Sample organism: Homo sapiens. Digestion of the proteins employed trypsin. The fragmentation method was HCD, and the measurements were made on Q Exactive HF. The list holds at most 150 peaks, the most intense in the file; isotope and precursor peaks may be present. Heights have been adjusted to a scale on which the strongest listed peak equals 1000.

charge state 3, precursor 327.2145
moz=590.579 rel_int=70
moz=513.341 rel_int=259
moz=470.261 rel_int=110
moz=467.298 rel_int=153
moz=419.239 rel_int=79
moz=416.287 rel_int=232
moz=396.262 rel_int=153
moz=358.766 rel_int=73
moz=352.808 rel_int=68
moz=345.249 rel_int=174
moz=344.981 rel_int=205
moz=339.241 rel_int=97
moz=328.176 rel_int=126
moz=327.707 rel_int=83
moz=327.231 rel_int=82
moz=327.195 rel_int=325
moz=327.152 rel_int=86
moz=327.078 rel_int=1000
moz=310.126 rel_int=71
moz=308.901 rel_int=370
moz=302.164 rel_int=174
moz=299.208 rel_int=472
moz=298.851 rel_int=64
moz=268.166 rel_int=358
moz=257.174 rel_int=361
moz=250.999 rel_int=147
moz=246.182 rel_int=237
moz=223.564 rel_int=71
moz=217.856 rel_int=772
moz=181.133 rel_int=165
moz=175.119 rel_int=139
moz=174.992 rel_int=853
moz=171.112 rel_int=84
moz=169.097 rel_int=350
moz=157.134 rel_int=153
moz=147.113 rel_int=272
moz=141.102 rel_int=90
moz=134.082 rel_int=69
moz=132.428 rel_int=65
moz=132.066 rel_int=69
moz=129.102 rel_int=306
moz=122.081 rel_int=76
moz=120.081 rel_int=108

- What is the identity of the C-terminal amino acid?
  K = lysine.

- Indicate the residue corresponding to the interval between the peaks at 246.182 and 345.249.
  The gap amounts to 99.067; the matching residue is valine (V) at residue mass 99.068.

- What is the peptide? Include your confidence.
  KVAPAPAVVK
Estimated confidence: 99%

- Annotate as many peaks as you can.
  y1 +K 147.113
y2 +V 246.182
y3 +V 345.249
y4 +A 416.287
y5 +P 513.341
y5++ 257.174
b3 +KVA 299.208
b4 +P 396.262
b5 +A 467.298
y1-H2O 129.102
b3-H2O++ 141.102
int. VAP 268.166

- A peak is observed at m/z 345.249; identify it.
  m/z: 345.249 | Ion: y3 | Description: the last 3 residues (VVK), charge 1+

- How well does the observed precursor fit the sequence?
  Error -0.9 ppm vs. calculated m/z 327.2148.